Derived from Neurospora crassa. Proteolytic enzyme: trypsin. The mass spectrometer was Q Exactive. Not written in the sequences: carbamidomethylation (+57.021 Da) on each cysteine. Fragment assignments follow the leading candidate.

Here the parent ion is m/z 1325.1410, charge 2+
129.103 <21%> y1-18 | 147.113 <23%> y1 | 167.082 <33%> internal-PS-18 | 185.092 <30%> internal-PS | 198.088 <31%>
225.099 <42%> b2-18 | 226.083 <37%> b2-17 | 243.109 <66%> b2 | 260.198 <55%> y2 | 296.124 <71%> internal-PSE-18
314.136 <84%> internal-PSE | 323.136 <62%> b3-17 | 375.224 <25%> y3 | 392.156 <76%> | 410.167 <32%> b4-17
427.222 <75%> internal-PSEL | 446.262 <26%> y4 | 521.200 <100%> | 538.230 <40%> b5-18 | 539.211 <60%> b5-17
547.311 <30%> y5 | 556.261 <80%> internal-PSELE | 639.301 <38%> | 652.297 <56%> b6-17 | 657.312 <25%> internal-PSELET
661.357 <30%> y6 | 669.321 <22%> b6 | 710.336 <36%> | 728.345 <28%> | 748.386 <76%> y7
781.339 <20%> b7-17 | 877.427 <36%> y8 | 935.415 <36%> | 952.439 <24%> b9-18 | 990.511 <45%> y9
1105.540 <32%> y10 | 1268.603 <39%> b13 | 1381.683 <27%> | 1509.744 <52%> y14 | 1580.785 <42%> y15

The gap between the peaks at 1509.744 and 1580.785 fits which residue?
Subtraction gives 71.041, which matches the residue mass of alanine (A) (71.037).

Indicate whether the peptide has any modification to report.
No reportable modification.

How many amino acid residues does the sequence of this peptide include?
The peptide has 25 residues.

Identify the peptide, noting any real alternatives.
QNPSELETAVAGALYDLESNTADLK
Probability: 0.99

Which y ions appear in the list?
y1, y2, y3, y4, y5, y6, y7, y8, y9, y10, y14 and y15.

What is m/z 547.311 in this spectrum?
m/z 547.311 is assigned as y5, that is, the last 5 residues (TADLK), charge 1+.

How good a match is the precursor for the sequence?
The m/z calculates to 1325.1481, so the error is -5.4 ppm.